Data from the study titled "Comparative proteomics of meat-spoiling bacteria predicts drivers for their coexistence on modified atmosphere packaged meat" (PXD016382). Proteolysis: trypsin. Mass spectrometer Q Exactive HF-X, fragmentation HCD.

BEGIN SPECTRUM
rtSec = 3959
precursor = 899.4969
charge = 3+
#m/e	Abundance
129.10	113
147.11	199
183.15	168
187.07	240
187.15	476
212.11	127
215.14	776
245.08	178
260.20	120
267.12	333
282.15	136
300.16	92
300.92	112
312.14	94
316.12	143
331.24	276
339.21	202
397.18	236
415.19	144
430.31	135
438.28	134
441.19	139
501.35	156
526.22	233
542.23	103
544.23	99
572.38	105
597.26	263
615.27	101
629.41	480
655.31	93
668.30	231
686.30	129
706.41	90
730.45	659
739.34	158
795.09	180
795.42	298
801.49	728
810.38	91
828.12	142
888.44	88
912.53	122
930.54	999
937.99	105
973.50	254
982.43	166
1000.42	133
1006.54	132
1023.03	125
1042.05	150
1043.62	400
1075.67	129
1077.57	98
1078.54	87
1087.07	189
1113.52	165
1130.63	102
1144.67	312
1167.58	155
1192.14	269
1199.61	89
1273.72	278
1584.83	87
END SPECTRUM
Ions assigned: 129.10 = y1-H2O; 147.11 = y1; 187.15 = a2; 215.14 = b2; 795.09 = y22(3+); 795.42 = y22(3+)+i; 828.12 = y23(3+); 888.44 = y16(2+); 937.99 = y17(2+); 973.50 = y18(2+); 1023.03 = y19(2+); 1087.07 = y20(2+); 1167.58 = y10; 1192.14 = y22(2+)
Ranking:
#1 TIVPIQVAVESVVGHPQFVSFDAEK | 0.90
Elemental formula: C124H194N30O37 | Bond coverage: 9 of 24 | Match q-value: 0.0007 | Taxon: Leuconostoc gelidum | Neutral mass: 2695.469 Da | Residues the ladder does not order: T1-I2, P4-I5, E10-H15, P16-E24